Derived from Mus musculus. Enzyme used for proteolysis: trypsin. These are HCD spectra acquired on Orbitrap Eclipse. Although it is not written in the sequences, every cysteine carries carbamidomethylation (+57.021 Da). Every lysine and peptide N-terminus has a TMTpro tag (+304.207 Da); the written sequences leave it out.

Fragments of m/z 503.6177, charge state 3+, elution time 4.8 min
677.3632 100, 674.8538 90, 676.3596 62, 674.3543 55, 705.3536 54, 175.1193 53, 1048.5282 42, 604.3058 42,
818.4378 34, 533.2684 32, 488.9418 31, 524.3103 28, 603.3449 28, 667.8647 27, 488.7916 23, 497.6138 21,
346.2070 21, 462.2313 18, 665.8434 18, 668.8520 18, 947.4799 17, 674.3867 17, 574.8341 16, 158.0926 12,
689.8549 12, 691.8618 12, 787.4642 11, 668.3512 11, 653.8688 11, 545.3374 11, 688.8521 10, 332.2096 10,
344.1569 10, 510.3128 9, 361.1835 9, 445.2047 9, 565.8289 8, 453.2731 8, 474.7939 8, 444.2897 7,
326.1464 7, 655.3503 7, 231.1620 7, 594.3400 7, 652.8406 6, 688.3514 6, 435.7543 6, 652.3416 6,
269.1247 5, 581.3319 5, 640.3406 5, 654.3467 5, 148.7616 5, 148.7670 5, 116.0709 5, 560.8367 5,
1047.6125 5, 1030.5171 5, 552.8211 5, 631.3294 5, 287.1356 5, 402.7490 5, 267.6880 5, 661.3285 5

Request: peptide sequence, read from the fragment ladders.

For the precursor at m/z 503.6177 in charge state 3+, the neutral mass is 1507.831 Da.

The y-ion series, read from the C-terminus, with a start of 19.018 (water plus a proton):
y1 175.1193: +156.1015 = R
y(n) 361.1835: +186.0642 = tentatively W, or A + D, or E + G, order unknown
y(n) 462.2313: +101.0478 = T
y(n) 533.2684: +71.0371 = A
y(n) 604.3058: +71.0374 = A
y(n) 705.3536: +101.0478 = T
y(n) 818.4378: +113.0842 = L/I
y(n) 947.4799: +129.0421 = E
y(n) 1048.5282: +101.0483 = T
End of the y ladder to MH+: 460.31 = R with the terminal +304.21

The steps fix RTELTAAT[186.0642 Da]R, where a mass stands for residues that they leave open. L stands for leucine or isoleucine, which have the same mass.

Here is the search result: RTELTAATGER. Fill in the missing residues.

GE weighs 186.064, for the gap of 186.0642.
Peptide mass: 1507.828 Da (calculated).

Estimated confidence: 99%
Peaks accounted for: 705.35 y7, 175.12 y1, 1048.53 y10, 604.31 y6, 818.44 y8, 533.27 y5, 524.31 b7++, 603.34 b9++, 667.86 b10++, 488.79 b6++, 497.61 parent-H2O+++, 346.21 b3++, 462.23 y4, 947.48 y9, 674.39 b3-NH3, 574.83 b8++, 158.09 y1-NH3, 787.46 b4-NH3, 545.34 b2-NH3, 344.16 y3-NH3, 361.18 y3, 445.20 y4-NH3, 565.83 b8-H2O++, 453.27 b5++, 231.16 b1++, 594.34 b9-H2O++, 1047.61 b7, 1030.52 y10-H2O, 287.14 y2-NH3, 402.75 b4++